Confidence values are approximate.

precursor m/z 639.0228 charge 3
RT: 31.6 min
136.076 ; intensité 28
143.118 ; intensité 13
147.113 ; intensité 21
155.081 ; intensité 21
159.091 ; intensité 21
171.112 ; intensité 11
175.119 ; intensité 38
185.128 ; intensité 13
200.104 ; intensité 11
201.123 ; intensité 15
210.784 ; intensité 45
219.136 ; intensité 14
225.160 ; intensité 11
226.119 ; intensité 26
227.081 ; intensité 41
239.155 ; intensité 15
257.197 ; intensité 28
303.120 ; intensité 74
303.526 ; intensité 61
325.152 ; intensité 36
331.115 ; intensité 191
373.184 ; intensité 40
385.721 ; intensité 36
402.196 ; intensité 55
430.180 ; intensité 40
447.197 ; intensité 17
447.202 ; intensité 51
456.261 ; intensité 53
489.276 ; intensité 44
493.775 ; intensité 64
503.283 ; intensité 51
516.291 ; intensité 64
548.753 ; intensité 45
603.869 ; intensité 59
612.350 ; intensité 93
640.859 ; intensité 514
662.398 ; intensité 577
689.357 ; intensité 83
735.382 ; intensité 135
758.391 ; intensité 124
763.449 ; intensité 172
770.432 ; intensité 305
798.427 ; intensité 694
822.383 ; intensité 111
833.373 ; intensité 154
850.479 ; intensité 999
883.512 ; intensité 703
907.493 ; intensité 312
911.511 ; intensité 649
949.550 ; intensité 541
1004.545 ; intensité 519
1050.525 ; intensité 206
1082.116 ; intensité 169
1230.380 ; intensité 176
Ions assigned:
147.113	y1
662.398	y6
763.449	y7
850.479	y8
907.493	y9
1004.545	y10
612.350	b6
798.427	b7
911.511	b8
456.261	b8 2+
493.775	y10-H2O 2+
770.432	a7
883.512	a8
155.081	int PG
516.291	int PPAHL
159.091	imm W
Ranked matches:
#1 ASSRPLWLPGSTPPAHLK - 90%
Modifications: none
Theoretical neutral mass: 1914.0476 Da
Error: -0.5 ppm
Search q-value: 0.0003
Source protein: Chlorophyll a-b binding protein, chloroplastic (LhcI-5, Q75VY6)
Protein's organism: Chlamydomonas reinhardtii
Observed mass: 1914.047 Da

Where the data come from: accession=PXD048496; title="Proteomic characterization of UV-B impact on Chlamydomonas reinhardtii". Derived from Chlamydomonas reinhardtii. Sample conditions: material: cells, membrane-enriched pellet; treatment: control (UV-B blocked); time: 16 h; medium: High Salt Medium. The proteins were cleaved with trypsin. Spectra were acquired on Q Exactive HF.